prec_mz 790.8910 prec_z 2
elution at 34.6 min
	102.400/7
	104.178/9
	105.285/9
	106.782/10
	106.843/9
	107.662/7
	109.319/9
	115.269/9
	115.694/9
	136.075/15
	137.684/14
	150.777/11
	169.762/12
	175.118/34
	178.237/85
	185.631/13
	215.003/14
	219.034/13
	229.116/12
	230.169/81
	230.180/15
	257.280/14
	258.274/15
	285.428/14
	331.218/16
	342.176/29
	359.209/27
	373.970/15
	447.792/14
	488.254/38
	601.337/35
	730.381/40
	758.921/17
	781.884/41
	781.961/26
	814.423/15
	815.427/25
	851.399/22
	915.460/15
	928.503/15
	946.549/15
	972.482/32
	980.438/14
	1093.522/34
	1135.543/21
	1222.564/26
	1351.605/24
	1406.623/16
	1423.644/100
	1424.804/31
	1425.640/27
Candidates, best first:
  [TMT6plex]-EELENQYSPSR (99%)
Elemental formula: C64[13C]4H106N17[15N]O25; Calculated monoisotopic mass: 1579.7681 Da; Precursor mass error: -0.4 ppm; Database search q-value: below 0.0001; Organism: Felis catus; Stretches of unproven order: N5-Q6, P9-S10
Peak identities:
230.17  whole tag
781.88  p-18^2+
730.38  b4
488.25  b2
601.34  b3
1093.52  y9
175.12  y1
972.48  b6
342.18  y3-17
359.21  b1
1222.56  b8
851.40  y7
1135.54  b7
331.22  a1
136.08  imm Y
980.44  y8

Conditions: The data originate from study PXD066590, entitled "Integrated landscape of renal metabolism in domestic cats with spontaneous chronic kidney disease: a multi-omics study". The sample was prepared from Felis catus. Sample conditions: material: kidney cortex. Digestion of the proteins employed trypsin. Note that the instrument was Orbitrap Fusion Lumos.